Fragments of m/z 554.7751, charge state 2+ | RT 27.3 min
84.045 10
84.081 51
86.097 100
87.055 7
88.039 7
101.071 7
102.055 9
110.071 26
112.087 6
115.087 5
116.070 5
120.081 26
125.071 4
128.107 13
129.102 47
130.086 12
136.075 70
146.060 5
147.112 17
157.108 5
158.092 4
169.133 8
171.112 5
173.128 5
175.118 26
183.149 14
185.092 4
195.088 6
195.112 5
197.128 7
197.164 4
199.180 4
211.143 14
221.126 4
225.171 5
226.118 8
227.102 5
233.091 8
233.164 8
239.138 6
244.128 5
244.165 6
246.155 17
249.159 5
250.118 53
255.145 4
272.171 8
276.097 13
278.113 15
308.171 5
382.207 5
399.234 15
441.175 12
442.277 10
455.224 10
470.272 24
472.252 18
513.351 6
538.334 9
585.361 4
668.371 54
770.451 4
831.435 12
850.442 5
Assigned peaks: [(136.075, "imm(Y)"), (668.371, "y6"), (250.118, "a2"), (175.118, "y1"), (472.252, "y4"), (246.155, "y2"), (278.113, "b2"), (831.435, "y7"), (441.175, "b3"), (84.045, "imm(E-H2O)"), (455.224, "y4-NH3"), (102.055, "imm(E)"), (87.055, "a1"), (112.087, "imm(R-NH3)"), (157.108, "y1-H2O"), (158.092, "y1-NH3")]
Best match: NYYPVPEAR (prob. 99%)
Molecular formula: C51H73N13O15
Precursor error: +0.7 ppm
Intensity explained: 36%
Protein: Ribonucleoside-diphosphate reductase large chain 2 (RNR3, P21672)
Taxon: Saccharomyces cerevisiae
Measured neutral mass: 1107.536 Da
Residues whose order the peaks leave open: N1-Y2, P4-V5, P6-E7

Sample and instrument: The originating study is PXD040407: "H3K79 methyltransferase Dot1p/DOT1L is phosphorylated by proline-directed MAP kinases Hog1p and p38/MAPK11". Organism(s): Saccharomyces cerevisiae. Enzyme: trypsin. The instrument used was Q Exactive HF.